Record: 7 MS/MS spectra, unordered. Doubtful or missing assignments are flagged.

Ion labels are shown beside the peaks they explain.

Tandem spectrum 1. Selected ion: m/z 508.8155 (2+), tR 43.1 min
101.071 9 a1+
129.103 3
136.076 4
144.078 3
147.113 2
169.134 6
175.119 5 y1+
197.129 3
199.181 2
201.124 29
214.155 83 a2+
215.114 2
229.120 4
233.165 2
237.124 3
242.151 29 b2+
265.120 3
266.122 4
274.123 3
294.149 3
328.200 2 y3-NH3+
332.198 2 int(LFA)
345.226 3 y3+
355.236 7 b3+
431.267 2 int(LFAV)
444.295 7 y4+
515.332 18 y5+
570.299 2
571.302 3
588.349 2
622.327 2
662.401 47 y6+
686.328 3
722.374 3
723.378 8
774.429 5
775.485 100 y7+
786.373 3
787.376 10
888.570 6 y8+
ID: [+57.0215]-AILFAVVAR - highly likely, 85%
Error: -1.4 ppm; Protein match: Vesicle-associated membrane protein 7 (VAMP7, P51809); Precursor neutral mass: 1015.616 Da

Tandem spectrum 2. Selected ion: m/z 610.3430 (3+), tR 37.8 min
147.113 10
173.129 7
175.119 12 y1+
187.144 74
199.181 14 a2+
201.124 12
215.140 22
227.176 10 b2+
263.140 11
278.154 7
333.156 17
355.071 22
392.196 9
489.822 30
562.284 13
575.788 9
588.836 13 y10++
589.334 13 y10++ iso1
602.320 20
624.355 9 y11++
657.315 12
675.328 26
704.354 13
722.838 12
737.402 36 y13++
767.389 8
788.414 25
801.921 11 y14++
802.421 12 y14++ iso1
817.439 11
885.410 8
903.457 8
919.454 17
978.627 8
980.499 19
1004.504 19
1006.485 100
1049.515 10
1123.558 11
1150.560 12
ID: LLEPEAPGLC[+71.0371]RPPLPR - less likely, 35%
Precursor neutral mass: 1828.007 Da

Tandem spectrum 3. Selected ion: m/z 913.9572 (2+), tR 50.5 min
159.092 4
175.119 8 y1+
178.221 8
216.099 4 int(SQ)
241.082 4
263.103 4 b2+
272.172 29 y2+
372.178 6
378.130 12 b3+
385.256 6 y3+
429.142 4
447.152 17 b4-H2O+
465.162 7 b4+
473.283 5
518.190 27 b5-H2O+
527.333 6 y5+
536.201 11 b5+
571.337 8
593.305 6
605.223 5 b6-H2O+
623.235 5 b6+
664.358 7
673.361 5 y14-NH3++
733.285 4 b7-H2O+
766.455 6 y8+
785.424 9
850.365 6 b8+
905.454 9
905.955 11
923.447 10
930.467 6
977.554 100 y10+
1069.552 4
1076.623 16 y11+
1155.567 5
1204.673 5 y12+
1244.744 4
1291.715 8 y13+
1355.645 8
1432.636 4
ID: [+27.9949]-SFDSASQVPNPAAAAIPR - more likely than not, 70% / S[+27.9949]FDSASQVPNPAAAAIPR - less likely, 15%
Protein match: Cytospin-A (SPECC1L, Q69YQ0); Precursor neutral mass: 1825.900 Da

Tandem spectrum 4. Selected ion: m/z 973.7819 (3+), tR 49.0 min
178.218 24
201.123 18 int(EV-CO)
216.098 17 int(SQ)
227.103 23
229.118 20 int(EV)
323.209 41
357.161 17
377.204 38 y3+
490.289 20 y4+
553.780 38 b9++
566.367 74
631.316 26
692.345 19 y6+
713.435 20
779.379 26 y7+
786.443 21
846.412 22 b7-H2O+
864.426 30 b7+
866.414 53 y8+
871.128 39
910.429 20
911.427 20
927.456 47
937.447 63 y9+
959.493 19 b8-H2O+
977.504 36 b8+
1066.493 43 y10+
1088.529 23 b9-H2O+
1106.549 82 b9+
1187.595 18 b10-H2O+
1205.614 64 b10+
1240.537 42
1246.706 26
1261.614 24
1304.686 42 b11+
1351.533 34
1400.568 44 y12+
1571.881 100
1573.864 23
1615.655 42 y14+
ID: EQELHNLLEVVSQC[+71.0371]C[+57.0215]EASSSDITEK - highly likely, 90%
Error: -1.2 ppm; Protein match: Kinesin-like protein KIF11 (KIF11, P52732); Precursor neutral mass: 2918.324 Da

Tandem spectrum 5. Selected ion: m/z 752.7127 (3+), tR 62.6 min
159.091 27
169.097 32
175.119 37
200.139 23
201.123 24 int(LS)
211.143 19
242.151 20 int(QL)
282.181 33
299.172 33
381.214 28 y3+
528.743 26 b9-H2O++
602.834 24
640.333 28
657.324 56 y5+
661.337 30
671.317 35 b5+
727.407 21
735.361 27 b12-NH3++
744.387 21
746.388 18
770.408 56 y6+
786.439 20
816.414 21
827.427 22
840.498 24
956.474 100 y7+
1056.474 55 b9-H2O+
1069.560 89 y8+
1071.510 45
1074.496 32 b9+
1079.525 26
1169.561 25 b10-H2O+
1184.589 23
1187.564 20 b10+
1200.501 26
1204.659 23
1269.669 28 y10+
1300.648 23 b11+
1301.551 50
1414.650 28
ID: YHEQLSTQSLIE[+57.0215]LFESFK - about even, 40%
Precursor neutral mass: 2255.116 Da

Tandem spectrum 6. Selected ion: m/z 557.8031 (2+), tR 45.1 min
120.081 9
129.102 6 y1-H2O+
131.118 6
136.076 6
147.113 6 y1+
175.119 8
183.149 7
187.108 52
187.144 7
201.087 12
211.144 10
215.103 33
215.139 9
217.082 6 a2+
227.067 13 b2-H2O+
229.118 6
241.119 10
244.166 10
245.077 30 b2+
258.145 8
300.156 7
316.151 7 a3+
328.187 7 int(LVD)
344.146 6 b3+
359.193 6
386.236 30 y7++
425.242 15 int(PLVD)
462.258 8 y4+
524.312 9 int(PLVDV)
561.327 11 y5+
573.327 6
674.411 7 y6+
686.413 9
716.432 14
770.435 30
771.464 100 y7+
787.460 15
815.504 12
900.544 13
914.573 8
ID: [+27.9949]-SEVPLVDVTK - more likely than not, 75% / S[+27.9949]EVPLVDVTK - less likely, 10%
Protein match: Unconventional myosin-Ib (MYO1B, O43795); Precursor neutral mass: 1113.592 Da

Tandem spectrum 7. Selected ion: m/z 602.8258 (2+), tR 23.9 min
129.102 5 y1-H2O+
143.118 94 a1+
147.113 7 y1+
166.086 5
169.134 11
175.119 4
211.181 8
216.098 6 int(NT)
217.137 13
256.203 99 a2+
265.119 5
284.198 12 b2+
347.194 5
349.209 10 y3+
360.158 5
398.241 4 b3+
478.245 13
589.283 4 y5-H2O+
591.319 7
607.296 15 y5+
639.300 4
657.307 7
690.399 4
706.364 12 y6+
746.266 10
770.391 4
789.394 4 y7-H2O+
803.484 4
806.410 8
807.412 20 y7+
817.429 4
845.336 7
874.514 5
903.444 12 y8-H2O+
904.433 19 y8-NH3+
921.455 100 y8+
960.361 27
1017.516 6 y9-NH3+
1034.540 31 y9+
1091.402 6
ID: [+57.0215]-LLNTVEETTK - more likely than not, 65%
Precursor neutral mass: 1203.637 Da

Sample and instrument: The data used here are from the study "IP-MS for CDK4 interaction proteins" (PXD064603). The sample was obtained from Homo sapiens. Flag immunoprecipitation-mass spectrometry was used to find proteins that interact with CDK4, seeking deubiquitinases that control CDK4 stability. HEK-293T cells were transfected with Flag-tagged CDK4 or an empty Flag vector and the anti-Flag pull-downs were compared. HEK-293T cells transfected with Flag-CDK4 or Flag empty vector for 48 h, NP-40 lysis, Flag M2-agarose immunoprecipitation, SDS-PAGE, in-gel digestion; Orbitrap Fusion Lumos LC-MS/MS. Sample details: strain: HEK-293T; material: cells; genotype: Flag-CDK4 overexpression; treatment: anti-Flag immunoprecipitation; time: 48 h after transfection; extract: Flag M2-agarose pull-down, SDS-PAGE. Protease: trypsin. Mass spectrometer: Orbitrap Fusion Lumos. Fragmentation method: HCD.